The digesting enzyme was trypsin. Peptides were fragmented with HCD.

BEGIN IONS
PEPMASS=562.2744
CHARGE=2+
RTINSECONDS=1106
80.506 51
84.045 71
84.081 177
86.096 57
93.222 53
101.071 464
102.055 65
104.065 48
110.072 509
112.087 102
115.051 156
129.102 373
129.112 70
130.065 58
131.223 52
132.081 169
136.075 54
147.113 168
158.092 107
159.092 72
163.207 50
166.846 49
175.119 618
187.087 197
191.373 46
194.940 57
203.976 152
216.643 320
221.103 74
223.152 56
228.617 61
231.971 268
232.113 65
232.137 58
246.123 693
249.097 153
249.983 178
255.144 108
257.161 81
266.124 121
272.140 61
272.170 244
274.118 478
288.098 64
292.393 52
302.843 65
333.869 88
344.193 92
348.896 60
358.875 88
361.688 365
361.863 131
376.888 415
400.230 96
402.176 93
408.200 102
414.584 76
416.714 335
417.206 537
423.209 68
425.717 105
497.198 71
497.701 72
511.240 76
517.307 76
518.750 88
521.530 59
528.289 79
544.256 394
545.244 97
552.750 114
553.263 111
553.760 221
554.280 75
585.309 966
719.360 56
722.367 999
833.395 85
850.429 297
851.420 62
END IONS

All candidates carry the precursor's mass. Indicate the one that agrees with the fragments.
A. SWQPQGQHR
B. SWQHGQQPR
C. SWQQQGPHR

B - SWQHGQQPR. Counting the matched b and y ions gives 8 for A, 11 for B and 8 for C.

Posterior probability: 99%
Labelled peaks: 175.119 y1; 272.170 y2; 400.230 y3; 528.289 y4; 585.309 y5; 722.367 y6; 361.688 y6^2; 850.429 y7; 425.717 y7^2; 274.118 b2; 402.176 b3; 158.092 y1-17; 255.144 y2-17; 833.395 y7-17; 417.206 y7-17^2; 246.123 a2; 553.263 precursor-18^2; 553.760 precursor-17^2; 266.124 int QH; 84.045 imm. Q-17; 101.071 imm. Q; 110.072 imm. H; 112.087 imm. R-17; 129.112 imm. R; 159.092 imm. W